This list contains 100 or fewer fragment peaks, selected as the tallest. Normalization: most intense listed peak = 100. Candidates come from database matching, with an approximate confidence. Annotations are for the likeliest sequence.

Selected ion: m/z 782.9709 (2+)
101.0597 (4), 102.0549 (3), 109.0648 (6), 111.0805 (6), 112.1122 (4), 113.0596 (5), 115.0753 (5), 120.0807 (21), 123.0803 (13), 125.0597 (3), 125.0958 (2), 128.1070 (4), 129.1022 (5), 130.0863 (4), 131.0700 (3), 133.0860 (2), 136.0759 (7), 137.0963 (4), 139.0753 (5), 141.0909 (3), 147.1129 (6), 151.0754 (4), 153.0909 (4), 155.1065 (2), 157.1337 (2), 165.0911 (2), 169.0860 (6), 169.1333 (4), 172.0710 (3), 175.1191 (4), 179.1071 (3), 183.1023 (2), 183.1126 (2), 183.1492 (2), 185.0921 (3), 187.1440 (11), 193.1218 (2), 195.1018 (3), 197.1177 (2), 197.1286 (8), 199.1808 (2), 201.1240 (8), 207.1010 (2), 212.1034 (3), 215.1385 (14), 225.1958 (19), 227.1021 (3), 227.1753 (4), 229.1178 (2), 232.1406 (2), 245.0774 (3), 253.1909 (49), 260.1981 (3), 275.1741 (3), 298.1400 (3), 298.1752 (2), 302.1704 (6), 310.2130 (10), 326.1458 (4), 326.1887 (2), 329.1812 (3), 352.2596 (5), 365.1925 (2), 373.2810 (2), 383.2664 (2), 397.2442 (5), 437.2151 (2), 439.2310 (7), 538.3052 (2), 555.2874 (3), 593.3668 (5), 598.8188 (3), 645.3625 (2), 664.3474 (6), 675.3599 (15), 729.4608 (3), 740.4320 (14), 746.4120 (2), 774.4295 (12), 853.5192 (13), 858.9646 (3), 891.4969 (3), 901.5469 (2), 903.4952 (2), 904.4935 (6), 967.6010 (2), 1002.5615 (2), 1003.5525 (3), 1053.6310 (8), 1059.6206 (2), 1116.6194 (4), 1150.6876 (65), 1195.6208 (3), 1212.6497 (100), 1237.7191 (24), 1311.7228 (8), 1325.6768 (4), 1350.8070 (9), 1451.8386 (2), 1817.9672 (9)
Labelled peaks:
  120.0807 Imm-F
  129.1022 y1-H2O
  130.0863 y1-NH3
  136.0759 Imm-Y
  147.1129 y1
  187.1440 a2
  197.1286 b2-H2O
  215.1385 b2
  260.1981 y2
  298.1752 internal-LSP
  302.1704 internal-TLS
  310.2130 b3-H2O
  373.2810 y3
  397.2442 b4-H2O
  593.3668 y5
  740.4320 y6
  853.5192 y7
  1053.6310 y9
  1150.6876 y10
  1237.7191 y11
  1350.8070 y12
  1451.8386 y13
Match: LTLSPSIIFGYLLK (very strong, 99%)
Formula: C77H125N15O19 | Calculated monoisotopic mass: 1563.9276 Da | Precursor mass error: -0.2 ppm | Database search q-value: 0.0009 | Measured neutral mass: 1563.927 Da | Termini: one end was not made by the enzyme | Stretches of unproven order: S6-I7, G10-Y11

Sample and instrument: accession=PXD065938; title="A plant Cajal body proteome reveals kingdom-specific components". The biological material was derived from Nicotiana benthamiana. Recorded for this sample: material: leaf nuclear fractions and isolated Cajal bodies; extract: fluorescence-activated sorted nuclei and particles, crosslink reversed; method: label-free, Orbitrap Exploris 480, top20 HCD; pooled peak list. The sample was digested using trypsin. Where isotope peaks gave a fragment's charge, it was converted to its singly charged m/z.